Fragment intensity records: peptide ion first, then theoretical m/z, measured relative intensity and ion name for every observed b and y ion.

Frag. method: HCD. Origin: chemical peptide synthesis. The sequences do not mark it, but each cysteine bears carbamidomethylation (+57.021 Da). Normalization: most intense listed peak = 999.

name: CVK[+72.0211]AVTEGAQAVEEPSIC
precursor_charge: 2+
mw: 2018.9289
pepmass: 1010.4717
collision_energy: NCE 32
peak Mass height annotation
1 558.771 574 b10^2
2 772.867 999 b14^2
3 880.922 239 y16^2
4 917.440 689 b8
5 1032.467 335 y9
6 1116.535 388 b10
7 1489.684 200 y14

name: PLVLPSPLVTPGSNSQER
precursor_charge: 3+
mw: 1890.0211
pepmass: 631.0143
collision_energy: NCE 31
peak Mass height annotation
1 175.119 178 y1
2 211.144 263 b2
3 260.130 12 y4^2
4 304.162 34 y2
5 310.213 260 b3
6 317.151 15 y5^2
7 389.178 18 y7^2
8 423.297 133 b4
9 432.220 20 y3
10 437.704 478 y8^2
11 488.228 170 y9^2
12 519.252 41 y4
13 520.349 27 b5
14 537.762 1 y10^2
15 607.381 205 b6
16 633.295 43 y5
17 642.831 10 y12^2
18 686.347 7 y13^2
19 704.434 18 b7
20 720.327 79 y6
21 777.349 233 y7
22 791.415 3 y15^2
23 817.518 305 b8
24 874.401 999 y8
25 916.587 93 b9
26 975.449 208 y9
27 1017.634 24 b10
28 1074.517 61 y10
29 1187.601 14 y11
30 1371.686 2 y13

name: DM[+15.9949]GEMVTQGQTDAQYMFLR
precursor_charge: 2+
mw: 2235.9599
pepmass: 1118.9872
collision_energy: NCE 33
peak Mass height annotation
1 175.119 343 y1
2 263.070 445 b2
3 288.203 90 y2
4 320.091 260 b3
5 435.271 166 y3
6 449.134 570 b4
7 566.312 171 y4
8 580.174 175 b5
9 679.243 98 b6
10 729.375 219 y5
11 857.434 132 y6
12 928.471 722 y7
13 1043.498 218 y8
14 1144.546 306 y9
15 1272.604 194 y10
16 1329.626 937 y11
17 1457.684 351 y12
18 1558.732 999 y13
19 1657.800 248 y14
20 1788.841 163 y15

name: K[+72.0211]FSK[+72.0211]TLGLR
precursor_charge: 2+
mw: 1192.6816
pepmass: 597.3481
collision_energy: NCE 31
peak Mass height annotation
1 175.119 350 y1
2 288.203 56 y2
3 345.224 141 y3
4 348.192 275 b2
5 423.756 30 y7^2
6 425.239 6 b6^2
7 435.224 102 b3
8 453.750 10 b7^2
9 458.309 96 y4
10 559.356 153 y5
11 736.388 2 b5
12 759.472 190 y6
13 846.504 999 y7
14 849.472 7 b6
15 993.573 340 y8
16 1019.577 5 b8